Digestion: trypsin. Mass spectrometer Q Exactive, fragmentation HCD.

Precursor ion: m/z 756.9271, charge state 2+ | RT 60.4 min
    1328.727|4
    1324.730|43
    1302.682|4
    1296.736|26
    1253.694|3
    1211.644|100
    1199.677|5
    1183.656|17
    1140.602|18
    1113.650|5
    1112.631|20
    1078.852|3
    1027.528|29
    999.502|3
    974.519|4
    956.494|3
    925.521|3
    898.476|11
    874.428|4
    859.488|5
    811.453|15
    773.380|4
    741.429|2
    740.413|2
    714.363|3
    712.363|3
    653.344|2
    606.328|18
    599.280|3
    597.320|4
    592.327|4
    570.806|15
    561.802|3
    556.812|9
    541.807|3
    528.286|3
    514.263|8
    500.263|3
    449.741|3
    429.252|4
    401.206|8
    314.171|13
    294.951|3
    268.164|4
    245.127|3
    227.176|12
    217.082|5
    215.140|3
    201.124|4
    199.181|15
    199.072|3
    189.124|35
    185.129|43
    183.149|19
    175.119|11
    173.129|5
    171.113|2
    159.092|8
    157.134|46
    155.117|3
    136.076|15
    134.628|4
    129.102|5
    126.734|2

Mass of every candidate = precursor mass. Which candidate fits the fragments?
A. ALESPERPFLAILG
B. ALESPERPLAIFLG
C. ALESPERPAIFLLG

Choice A (ALESPERPFLAILG). Matched fragment ions of the b and y series: 14 for A, 8 for B and 10 for C.

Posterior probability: 99%
Annotated peaks: 1211.644: b11 | 157.134: a2 | 1324.730: b12 | 185.129: b2 | 189.124: y2 | 1027.528: b9 | 1296.736: a12 | 1112.631: y10 | 1140.602: b10 | 606.328: b11++ | 1183.656: a11 | 570.806: b10++ | 199.181: int(IL-CO) | 314.171: b3 | 227.176: int(IL) | 401.206: b4 | 514.263: b9++ | 217.082: int(ES) | 1199.677: y11 | 597.320: b11-H2O++ | 1328.727: y12 | 429.252: int(PFLA) | 245.127: int(PF) | 199.072: int(ES-H2O) | 561.802: b10-H2O++ | 740.413: int(PERPFL) | 171.113: y2-H2O